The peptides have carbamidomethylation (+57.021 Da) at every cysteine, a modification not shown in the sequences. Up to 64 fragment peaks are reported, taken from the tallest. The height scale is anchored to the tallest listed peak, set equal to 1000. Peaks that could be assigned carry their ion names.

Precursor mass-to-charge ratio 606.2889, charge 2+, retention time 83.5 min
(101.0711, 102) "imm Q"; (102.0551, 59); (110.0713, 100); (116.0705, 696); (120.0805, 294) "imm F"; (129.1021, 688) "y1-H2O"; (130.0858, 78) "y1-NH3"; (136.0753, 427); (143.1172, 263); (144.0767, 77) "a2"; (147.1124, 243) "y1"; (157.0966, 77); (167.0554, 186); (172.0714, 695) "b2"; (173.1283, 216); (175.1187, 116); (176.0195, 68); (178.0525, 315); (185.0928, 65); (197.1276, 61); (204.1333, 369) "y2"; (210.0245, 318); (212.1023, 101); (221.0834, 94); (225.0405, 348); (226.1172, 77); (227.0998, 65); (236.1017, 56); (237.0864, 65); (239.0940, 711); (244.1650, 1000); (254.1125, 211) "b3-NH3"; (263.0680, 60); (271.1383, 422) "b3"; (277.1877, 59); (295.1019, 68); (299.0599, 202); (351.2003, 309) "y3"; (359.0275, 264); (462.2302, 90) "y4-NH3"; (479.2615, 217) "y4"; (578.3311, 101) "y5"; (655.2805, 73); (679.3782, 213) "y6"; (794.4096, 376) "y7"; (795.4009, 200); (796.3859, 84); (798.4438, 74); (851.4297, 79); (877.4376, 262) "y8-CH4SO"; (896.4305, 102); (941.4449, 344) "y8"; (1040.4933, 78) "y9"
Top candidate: NGVM(ox)DTVQFGK
Probability: 99%
Mods: oxidation on M4; Error: -1.6 ppm; Backbone bonds with an ion: 9 of 10; Neutral mass: 1210.563 Da; Residues the ladder does not order: N1-G2

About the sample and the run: Organisms in this study: Homo sapiens and Mus musculus. Sample conditions: material: heart; time: adult (90 days); extract: mitochondria-enriched protein extract. The proteins were cleaved with trypsin. Recorded on Q Exactive.